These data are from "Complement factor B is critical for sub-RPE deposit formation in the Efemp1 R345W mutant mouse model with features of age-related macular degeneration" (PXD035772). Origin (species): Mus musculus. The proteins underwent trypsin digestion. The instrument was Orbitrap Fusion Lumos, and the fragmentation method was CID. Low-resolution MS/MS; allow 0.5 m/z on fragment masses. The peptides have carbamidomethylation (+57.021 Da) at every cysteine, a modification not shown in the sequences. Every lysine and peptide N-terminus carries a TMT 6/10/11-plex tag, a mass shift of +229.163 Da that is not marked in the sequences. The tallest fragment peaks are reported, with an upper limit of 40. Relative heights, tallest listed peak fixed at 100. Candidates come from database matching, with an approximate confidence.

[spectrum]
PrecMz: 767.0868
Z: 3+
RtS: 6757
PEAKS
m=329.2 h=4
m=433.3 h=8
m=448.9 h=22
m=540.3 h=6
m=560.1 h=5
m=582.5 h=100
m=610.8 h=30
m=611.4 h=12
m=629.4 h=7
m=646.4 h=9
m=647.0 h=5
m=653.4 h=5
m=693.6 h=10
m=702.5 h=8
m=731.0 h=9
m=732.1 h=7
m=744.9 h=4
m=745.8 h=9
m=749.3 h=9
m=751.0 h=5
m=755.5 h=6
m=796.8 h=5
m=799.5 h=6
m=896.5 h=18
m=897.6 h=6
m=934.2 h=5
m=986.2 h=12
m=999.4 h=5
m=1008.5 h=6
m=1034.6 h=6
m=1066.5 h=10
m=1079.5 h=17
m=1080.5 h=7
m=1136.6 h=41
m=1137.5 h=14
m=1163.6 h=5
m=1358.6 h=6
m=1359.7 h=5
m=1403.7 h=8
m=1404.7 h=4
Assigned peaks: b1 329.2 | y2 433.3 | y7++ 448.9 | b10++ 540.3 | y10++ 582.5 | y11++ 610.8 | y4 629.4 | y12++ 646.4 | b5 653.4 | b14++ 702.5 | b15++ 751.0 | y6 799.5 | y7 896.5 | y7 13C 897.6 | b19++ 934.2 | y20++ 986.2 | b9 1008.5 | y9 1066.5 | b10 1079.5 | b10 13C 1080.5 | b11 1136.6 | b11 13C 1137.5 | y10 1163.6 | b14 1403.7 | b14 13C 1404.7
ID: VGPP[Oxidation]GPSGNAGPP[Oxidation]GPP[Oxidation]GPVGK (confidence 70%) / something unlisted (confidence 30%)
Observed mass: 2298.239 Da